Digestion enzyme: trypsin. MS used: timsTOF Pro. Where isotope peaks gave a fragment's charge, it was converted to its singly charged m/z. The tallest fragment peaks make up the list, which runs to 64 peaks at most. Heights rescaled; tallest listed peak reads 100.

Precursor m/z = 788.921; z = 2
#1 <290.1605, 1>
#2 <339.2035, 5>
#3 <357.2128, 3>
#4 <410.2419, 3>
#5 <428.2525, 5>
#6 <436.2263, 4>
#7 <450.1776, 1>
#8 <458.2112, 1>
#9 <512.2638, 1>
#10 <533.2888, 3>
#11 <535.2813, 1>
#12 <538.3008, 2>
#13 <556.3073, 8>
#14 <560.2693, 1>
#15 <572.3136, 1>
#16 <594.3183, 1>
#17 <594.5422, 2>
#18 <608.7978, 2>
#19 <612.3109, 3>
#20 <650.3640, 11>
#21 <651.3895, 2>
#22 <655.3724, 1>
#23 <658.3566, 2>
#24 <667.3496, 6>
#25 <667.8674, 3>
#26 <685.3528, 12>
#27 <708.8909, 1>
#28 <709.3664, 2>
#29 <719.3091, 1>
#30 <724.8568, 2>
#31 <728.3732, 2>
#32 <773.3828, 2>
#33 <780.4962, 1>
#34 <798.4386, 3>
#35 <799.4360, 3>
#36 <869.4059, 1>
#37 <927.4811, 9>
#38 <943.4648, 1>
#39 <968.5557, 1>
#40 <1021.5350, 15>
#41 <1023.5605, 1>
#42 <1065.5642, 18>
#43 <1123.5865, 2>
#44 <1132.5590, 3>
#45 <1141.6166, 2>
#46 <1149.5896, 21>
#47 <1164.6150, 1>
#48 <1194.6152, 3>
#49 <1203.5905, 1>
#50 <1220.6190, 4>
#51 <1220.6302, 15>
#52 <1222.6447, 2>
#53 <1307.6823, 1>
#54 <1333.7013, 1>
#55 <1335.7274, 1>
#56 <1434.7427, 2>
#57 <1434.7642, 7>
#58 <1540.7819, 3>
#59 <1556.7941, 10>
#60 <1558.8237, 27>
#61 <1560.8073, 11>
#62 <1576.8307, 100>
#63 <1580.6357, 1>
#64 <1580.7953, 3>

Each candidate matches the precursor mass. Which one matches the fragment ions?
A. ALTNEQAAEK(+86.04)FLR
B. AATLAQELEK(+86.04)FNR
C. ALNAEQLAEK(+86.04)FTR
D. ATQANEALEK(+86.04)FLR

AATLAQELEK(+86.04)FNR, choice B. Match counts for b and y ions: 0 for A, 14 for B, 0 for C and 0 for D.

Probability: 0.90
Peak annotations:
  1576.8307 prec
  1149.5896 y8
  1220.6302 y9
  1021.5350 y7
  685.3528 b7
  650.3640 y4
  927.4811 b9
  556.3073 b6
  1434.7642 y11
  339.2035 b4-H2O
  428.2525 b5
  436.2263 y3
  410.2419 b5-H2O
  799.4360 b8 M+1
  798.4386 b8
  357.2128 b4
  1132.5590 y8-NH3
  1123.5865 b10-H2O
  658.3566 y10-H2O²⁺
  538.3008 b6-H2O
  1141.6166 b10
  709.3664 y11-NH3²⁺
  1333.7013 y10
  708.8909 y11-H2O²⁺
  1203.5905 y9-NH3